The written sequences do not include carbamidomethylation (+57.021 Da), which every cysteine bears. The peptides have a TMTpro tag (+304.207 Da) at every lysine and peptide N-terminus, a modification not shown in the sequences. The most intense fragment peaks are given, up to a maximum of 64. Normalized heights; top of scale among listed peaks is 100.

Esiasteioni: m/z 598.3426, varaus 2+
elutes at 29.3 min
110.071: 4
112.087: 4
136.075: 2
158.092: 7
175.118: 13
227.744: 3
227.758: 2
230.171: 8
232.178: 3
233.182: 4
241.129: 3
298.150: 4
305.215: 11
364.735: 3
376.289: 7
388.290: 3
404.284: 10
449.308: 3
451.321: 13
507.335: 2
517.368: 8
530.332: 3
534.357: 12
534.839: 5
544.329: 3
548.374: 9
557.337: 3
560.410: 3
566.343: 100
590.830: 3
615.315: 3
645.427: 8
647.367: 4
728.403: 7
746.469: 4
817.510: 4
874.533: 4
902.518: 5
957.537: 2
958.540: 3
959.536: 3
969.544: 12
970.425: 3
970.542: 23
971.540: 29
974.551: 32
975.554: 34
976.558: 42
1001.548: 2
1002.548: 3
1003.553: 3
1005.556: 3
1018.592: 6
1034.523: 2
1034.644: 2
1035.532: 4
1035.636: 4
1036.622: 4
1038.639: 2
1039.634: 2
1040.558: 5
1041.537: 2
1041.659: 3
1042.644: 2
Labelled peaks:
175.118,y1 +R
404.284,b1 +V
517.368,b2 +L
645.427,b3 +Q
746.469,b4 +T
817.510,b5 +A
874.533,b6 +G
158.092,y1-NH3
728.403,y7-CH4SO
1003.553,b7-H2O
376.289,a1
566.343,prec-CH4SO^2+
112.087,R-NH3 immonium
305.215,tag ion
Proposed sequence: VLQTAGM[Oxidation]R (0.90)
Modifications: oxidation on M7
Precursor mass error: -0.7 ppm
Explained intensity: 36%
Bonds covered: 7 of 7
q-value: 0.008
Neutral mass: 1194.671 Da
Order not fixed by the main ion series: none

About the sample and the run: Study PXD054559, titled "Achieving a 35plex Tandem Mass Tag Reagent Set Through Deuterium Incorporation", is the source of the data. This sample is of Homo sapiens origin. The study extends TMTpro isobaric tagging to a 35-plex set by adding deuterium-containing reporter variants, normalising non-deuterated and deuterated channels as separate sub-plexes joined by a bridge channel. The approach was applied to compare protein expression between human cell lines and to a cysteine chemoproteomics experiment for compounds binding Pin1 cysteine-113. Sample conditions: material: cells. The digest was prepared with trypsin. MS/MS fragmentation: HCD.